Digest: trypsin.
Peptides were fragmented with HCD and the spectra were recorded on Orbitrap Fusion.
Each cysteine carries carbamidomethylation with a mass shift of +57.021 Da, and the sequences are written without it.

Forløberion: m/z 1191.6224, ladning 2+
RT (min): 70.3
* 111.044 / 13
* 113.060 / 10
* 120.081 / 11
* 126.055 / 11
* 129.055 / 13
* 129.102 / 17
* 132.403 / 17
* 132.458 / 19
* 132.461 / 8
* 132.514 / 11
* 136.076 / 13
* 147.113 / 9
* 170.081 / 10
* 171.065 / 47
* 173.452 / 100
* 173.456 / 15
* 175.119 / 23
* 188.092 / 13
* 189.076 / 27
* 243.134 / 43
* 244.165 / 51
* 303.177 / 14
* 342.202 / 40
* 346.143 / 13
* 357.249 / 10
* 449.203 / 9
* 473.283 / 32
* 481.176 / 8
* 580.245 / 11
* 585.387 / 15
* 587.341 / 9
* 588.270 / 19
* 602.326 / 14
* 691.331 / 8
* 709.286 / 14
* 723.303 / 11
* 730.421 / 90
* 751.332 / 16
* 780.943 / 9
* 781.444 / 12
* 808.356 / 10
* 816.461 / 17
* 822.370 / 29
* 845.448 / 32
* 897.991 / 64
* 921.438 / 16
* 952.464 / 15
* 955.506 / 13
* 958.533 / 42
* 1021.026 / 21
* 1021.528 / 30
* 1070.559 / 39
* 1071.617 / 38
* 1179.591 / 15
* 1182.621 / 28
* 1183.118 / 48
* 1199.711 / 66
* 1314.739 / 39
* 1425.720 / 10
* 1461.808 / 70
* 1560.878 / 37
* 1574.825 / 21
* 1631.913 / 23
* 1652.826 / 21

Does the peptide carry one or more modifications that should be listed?
No, none.

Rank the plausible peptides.
- IEVMDYAVFDKLLDKEAVQR, 99%

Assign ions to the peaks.
y6 730.421 | y12 1461.808 | y10 1199.711 | y15++ 897.991 | p-NH3++ 1183.118 | b2 243.134 | y8 958.533 | b3 342.202 | y18++ 1070.559 | y11 1314.739 | y9 1071.617 | y13 1560.878 | y7 845.448 | y4 473.283 | y17++ isotope 1021.528 | b7 822.370 | p-H2O++ 1182.621 | y1 175.119 | y14 1631.913 | b14 1652.826 | y17++ 1021.026 | b5 588.270 | y14++ 816.461 | b8 921.438 | b6 751.332 | y5 602.326 | y2 303.177 | internal VMD 346.143 | imm. Y 136.076 | y16++ 955.506 | y13++ isotope 781.444 | imm. F 120.081 | internal DYAV 449.203 | y13++ 780.943 | internal MDYA 481.176

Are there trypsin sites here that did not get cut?
After K11 and K15; 2 in total.

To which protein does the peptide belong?
Pyruvate-ferredoxin/flavodoxin oxidoreductase (por, A0AA86AQI5, Sulfurospirillum multivorans), residues 183 to 202.

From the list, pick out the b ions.
b2, b3, b5, b6, b7, b8 and b14.